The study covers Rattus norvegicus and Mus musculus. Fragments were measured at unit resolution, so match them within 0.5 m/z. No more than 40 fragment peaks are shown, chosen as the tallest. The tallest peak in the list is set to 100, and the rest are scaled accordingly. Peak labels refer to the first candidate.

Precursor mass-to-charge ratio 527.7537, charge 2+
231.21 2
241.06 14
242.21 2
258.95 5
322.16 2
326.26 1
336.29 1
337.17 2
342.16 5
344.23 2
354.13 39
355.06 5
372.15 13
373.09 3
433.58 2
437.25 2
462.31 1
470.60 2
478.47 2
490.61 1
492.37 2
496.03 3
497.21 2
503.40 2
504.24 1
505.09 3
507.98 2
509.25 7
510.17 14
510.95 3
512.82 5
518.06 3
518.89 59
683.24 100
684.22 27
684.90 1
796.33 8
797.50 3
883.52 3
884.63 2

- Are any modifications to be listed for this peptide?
  Affirmative: oxidation on M8.

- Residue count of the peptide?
  Number of residues: 9.

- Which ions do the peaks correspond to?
  y5 683.24 | y5++ 342.16 | y6 +I 796.33 | y7 +S 883.52 | y8++ +G 470.60 | b3 +NGS 258.95 | b4 +I 372.15 | b3-H2O 241.06 | b4-H2O 354.13 | a4 344.23 | precursor-H2O++ 518.89 | b4 isotope 373.09 | y5 isotope 684.22 | y6 isotope 797.50 | y7 isotope 884.63

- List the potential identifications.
  NGSIPTYM(ox)R
Confidence in the match: 0.99
Lower-ranked matches: -